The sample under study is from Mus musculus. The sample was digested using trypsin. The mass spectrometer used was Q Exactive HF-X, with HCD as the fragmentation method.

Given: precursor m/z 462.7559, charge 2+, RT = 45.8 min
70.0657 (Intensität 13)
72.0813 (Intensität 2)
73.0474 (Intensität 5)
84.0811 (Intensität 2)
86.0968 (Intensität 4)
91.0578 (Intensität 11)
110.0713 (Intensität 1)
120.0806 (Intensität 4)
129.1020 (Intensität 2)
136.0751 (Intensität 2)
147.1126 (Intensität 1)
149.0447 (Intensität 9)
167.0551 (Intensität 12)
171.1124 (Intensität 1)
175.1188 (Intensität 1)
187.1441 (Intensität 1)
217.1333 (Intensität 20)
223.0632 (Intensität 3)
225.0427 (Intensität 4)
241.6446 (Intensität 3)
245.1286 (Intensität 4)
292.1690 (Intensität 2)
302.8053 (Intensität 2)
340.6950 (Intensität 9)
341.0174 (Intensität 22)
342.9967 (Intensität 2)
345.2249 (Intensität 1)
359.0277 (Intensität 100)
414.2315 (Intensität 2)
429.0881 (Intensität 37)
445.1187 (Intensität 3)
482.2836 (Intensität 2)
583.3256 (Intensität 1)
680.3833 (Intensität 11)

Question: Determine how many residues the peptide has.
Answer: A total of 8 residues.

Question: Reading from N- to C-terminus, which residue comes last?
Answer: Arginine, written R.

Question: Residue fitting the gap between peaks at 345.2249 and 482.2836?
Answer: The difference is 137.0587, which corresponds to histidine (H), residue mass 137.0589.

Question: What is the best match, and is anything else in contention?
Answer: PFPTHIGR, confident, 99%

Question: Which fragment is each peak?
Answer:
  70.0657 imm P
  86.0968 imm L/I
  110.0713 imm H
  120.0806 imm F
  175.1188 y1
  217.1333 a2
  241.6446 y4(2+)
  245.1286 b2
  292.1690 y5(2+)
  340.6950 y6(2+)
  345.2249 y3
  414.2315 y7(2+)
  482.2836 y4
  583.3256 y5
  680.3833 y6